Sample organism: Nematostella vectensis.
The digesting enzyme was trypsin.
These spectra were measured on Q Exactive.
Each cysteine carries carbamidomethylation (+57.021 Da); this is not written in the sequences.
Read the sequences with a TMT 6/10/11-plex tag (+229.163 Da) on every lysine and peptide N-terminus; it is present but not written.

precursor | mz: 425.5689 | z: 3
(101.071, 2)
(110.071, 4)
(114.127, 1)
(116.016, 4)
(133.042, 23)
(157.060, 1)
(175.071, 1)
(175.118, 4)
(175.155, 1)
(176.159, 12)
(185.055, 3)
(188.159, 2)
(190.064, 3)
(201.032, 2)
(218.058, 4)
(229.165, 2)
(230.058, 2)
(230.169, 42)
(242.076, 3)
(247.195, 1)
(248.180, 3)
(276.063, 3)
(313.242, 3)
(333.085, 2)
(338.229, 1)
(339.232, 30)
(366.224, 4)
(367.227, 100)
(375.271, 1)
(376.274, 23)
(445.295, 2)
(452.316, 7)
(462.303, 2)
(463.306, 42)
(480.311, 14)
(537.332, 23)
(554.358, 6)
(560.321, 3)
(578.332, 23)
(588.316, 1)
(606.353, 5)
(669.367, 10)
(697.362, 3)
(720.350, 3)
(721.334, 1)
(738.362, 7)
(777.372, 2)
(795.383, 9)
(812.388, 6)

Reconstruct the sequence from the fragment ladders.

Neutral precursor mass: 1273.685 Da, from m/z 425.5689 at charge 3+.

y series | from C-terminus | start H2O + H+ (19.018):
y1 376.274: +357.256 = K(+229.16)
y2 463.306: +87.032 = S
y3 578.332: +115.026 = D
y4 738.362: +160.030 = C(+57.02)
y5 795.383: +57.021 = G
What remains between the final y ion and the whole peptide (MH+)? 479.31 = possibly H + L/I, after taking off the terminal +229.16 (order not shown)

Reading from the N-terminal end, the b series starts at a proton (1.007):
b1 367.227: +366.220 = H with the terminal +229.16
b2 480.311: +113.084 = L/I
b3 537.332: +57.021 = G
b4 697.362: +160.030 = C(+57.02)
b5 812.388: +115.026 = D
Delta (MH+ - H2O - last b): 444.29 = possibly K(+229.16) + S (order not shown)

The match is HIGCDSK (calculated mass 1273.685 Da). The mass differences alone cannot distinguish L from I.

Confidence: very high, 99%
Labelled peaks: 110.071 (imm. H), 133.042 (imm. C(cam)), 190.064 (internal GC-CO), 218.058 (internal GC), 230.169 (tag ion), 276.063 (internal CD), 333.085 (internal GCD), 339.232 (a1), 367.227 (b1), 376.274 (y1), 445.295 (y2-H2O), 452.316 (a2), 462.303 (b2-H2O), 463.306 (y2), 480.311 (b2), 537.332 (b3), 560.321 (y3-H2O), 578.332 (y3), 669.367 (a4), 697.362 (b4), 720.350 (y4-H2O), 721.334 (y4-NH3), 738.362 (y4), 777.372 (y5-H2O), 795.383 (y5), 812.388 (b5)